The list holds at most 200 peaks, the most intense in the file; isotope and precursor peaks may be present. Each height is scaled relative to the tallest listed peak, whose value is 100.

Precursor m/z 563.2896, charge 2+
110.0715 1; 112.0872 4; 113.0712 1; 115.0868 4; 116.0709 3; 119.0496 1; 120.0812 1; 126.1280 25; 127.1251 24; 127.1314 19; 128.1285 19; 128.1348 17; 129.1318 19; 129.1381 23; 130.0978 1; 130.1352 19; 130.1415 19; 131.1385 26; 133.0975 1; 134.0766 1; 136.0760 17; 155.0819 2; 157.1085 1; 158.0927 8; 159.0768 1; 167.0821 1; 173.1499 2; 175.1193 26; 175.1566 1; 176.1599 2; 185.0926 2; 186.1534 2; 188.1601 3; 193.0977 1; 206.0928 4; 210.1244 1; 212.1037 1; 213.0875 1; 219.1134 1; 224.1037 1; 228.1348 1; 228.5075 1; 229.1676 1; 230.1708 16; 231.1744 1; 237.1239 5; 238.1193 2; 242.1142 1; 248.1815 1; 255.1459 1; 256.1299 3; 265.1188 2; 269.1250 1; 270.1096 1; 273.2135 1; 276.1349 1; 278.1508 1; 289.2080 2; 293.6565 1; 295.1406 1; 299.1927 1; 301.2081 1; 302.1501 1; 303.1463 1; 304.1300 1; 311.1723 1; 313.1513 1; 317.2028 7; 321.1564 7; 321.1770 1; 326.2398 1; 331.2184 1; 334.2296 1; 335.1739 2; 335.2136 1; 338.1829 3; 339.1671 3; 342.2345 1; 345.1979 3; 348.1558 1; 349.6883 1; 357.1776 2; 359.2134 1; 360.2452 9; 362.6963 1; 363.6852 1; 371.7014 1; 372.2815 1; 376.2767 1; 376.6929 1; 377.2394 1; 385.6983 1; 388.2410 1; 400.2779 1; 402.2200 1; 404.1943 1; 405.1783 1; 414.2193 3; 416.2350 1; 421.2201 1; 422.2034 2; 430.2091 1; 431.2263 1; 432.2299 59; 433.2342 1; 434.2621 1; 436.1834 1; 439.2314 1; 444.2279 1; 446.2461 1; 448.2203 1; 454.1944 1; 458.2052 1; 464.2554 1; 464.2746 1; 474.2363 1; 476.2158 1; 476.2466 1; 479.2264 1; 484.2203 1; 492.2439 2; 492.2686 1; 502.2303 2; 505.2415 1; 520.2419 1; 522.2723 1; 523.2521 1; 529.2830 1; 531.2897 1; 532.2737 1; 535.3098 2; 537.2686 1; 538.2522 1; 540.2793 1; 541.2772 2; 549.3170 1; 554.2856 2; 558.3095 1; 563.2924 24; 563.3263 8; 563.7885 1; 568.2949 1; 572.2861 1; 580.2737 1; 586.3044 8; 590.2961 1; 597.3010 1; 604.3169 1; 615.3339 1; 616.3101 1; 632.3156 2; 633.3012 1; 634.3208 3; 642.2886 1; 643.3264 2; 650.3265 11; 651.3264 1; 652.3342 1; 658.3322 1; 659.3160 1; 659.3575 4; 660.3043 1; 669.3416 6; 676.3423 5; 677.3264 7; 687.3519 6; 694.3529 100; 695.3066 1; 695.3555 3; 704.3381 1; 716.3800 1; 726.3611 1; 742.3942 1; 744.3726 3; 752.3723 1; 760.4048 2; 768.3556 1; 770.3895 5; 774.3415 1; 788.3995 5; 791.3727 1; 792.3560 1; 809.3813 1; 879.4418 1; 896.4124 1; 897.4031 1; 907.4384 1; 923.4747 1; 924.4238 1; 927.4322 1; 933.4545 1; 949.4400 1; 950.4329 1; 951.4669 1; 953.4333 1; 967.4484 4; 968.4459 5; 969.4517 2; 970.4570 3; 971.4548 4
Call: [TMT6plex]-SDPGTTYR (confidence 0.99)
PTMs: a TMT 6/10/11-plex tag on the N-terminus
Elemental formula: C45[13C]4H77N12[15N]O17
Bonds covered: 7 of 7
Source protein: Pyruvate dehydrogenase E1 component subunit alpha, mitochondrial (PDA1, P16387)
Residues: 315-322
Precursor neutral mass: 1124.565 Da
Specificity: one end was not made by the enzyme
Order not fixed by the main ion series: none
Ion assignments: 112.0872 is Imm-R-NH3, 126.1280 is tag reporter, 127.1251 is tag reporter, 127.1314 is tag reporter, 128.1285 is tag reporter, 128.1348 is tag reporter, 129.1318 is tag reporter, 129.1381 is tag reporter, 130.1352 is tag reporter, 130.1415 is tag reporter, 131.1385 is tag reporter, 136.0760 is Imm-Y, 155.0819 is internal-PG, 157.1085 is y(1)-H2O, 158.0927 is y(1)-NH3, 159.0768 is internal-GT, 175.1193 is y(1), 185.0926 is internal-DP-CO, 213.0875 is internal-DP, 230.1708 is whole tag, 231.1744 is whole tag isotope, 237.1239 is internal-TY-CO, 238.1193 is internal-PGT-H2O, 256.1299 is internal-PGT, 265.1188 is internal-TY, 270.1096 is internal-DPG, 289.2080 is a(1), 317.2028 is b(1), 321.1564 is y(2)-NH3, 338.1829 is y(2), 339.1671 is y(6)-NH3(2+), 357.1776 is internal-PGTT, 414.2193 is b(2)-H2O, 421.2201 is y(3)-H2O, 422.2034 is y(3)-NH3, 432.2299 is b(2), 433.2342 is b(2) isotope, 439.2314 is y(3), 520.2419 is internal-PGTTY, 522.2723 is y(4)-H2O, 523.2521 is y(4)-NH3, 529.2830 is b(3), 540.2793 is y(4), 554.2856 is prec-H2O(2+), 558.3095 is a(4), 563.2924 is prec(2+), 568.2949 is b(4)-H2O, 580.2737 is y(5)-NH3, 586.3044 is b(4), 597.3010 is y(5), 659.3575 is a(5), 669.3416 is b(5)-H2O, 676.3423 is y(6)-H2O, 677.3264 is y(6)-NH3, 687.3519 is b(5), 694.3529 is y(6), 695.3555 is y(6) isotope, 760.4048 is a(6), 770.3895 is b(6)-H2O, 788.3995 is b(6), 791.3727 is y(7)-H2O, 792.3560 is y(7)-NH3, 809.3813 is y(7), 923.4747 is a(7), 933.4545 is b(7)-H2O, 951.4669 is b(7)

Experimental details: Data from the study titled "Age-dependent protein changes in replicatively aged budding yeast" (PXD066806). The sample is from Saccharomyces cerevisiae. Recorded for this sample: strain: BY4743 (diploid); material: isolated nuclei. Protein cleavage by trypsin. Tandem mass spectra were obtained on Q Exactive.